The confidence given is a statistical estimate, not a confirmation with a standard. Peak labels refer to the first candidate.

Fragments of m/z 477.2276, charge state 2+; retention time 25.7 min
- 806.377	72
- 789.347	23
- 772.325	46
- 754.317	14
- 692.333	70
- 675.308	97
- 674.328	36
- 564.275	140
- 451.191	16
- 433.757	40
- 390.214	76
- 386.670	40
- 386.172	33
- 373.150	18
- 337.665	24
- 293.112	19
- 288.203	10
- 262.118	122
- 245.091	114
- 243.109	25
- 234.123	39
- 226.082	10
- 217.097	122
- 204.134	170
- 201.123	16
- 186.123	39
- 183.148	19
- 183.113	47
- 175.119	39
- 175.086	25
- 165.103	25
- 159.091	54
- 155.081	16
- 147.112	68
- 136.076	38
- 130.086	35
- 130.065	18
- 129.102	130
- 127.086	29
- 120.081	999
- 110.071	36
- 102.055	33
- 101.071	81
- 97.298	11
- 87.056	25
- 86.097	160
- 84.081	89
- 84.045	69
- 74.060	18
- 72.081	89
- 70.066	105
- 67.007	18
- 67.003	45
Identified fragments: imm. Q-NH3 at 84.05 | imm. K-NH3 at 84.08 | imm. N at 87.06 | imm. Q at 101.07 | imm. F at 120.08 | y1-H2O at 129.10 | y1-NH3 at 130.09 | y1 at 147.11 | imm. W at 159.09 | y2-H2O at 186.12 | y2 at 204.13 | a2 at 234.12 | internal-NQ at 243.11 | b2-NH3 at 245.09 | b2 at 262.12 | y6-H2O(2+) at 337.67 | b3-NH3 at 373.15 | y3 at 390.21 | y5 at 564.28 | y6-H2O at 674.33 | y6-NH3 at 675.31 | y6 at 692.33 | y7 at 806.38
Suggested sequence: FNQSSWGK
How sure: 99%
Other possibilities: none
Modifications: none | Chemical formula: C43H60N12O13 | Theoretical neutral mass: 952.4403 Da | Mass error: +0.4 ppm | Share of listed intensity explained: 69% | Backbone bonds with an ion: 6 of 7 | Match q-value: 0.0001 | From protein: Ribosomal protein RPL14 (TGGT1_267060, S7VPP6) | Location: 111-118 | Taxon: Toxoplasma gondii | Neutral mass: 952.441 Da | Order taken from the database: none

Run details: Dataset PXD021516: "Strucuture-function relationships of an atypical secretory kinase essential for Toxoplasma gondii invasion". Species: Toxoplasma gondii GT1. The digestion used trypsin. The spectra were recorded on Q Exactive Plus.